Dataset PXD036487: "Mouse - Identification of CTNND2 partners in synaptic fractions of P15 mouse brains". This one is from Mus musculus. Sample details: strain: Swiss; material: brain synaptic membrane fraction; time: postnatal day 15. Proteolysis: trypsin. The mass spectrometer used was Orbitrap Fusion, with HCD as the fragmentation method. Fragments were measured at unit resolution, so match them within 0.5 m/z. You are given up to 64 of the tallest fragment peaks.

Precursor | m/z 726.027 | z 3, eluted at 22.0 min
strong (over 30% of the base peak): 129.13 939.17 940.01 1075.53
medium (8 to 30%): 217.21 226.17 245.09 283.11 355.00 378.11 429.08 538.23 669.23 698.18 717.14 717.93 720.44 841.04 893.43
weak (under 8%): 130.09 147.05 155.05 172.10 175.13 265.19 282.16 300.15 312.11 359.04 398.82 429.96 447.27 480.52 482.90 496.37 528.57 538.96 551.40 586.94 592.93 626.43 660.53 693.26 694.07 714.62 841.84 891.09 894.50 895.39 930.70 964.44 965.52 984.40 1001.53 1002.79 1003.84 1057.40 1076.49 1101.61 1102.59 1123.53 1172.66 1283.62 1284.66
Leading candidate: GNKPVSYEEAHAPHYIAHR (prob. 99%)
Chemical formula: C97H142N30O28 | Explained intensity: 55% | Cleavages seen: 8 of 18 | Protein: Small ribosomal subunit protein uS3m (Mrps24, Q9CQV5) | Residues: 47-65 | Species: Mus musculus | Precursor neutral mass: 2175.059 Da | Order not shown by the fragments: G1-N2, P4-E9, P13-A17
Peak annotations:
- 172.10: b2
- 175.13: y1
- 282.16: b3-H2O
- 283.11: b3-NH3
- 300.15: b3
- 312.11: y2
- 447.27: y7²⁺
- 482.90: y8²⁺
- 538.23: b10²⁺
- 551.40: y9²⁺
- 586.94: y10²⁺
- 626.43: y16³⁺
- 669.23: y17³⁺
- 720.44: p-H2O³⁺
- 841.04: y14²⁺ or b15²⁺
- 893.43: y7
- 894.50: y7 iso1
- 939.17: y16²⁺
- 964.44: y8
- 965.52: y8 iso1
- 1075.53: b10
- 1076.49: b10 iso1
- 1101.61: y9
- 1102.59: y9 iso1
- 1172.66: y10
- 1283.62: b12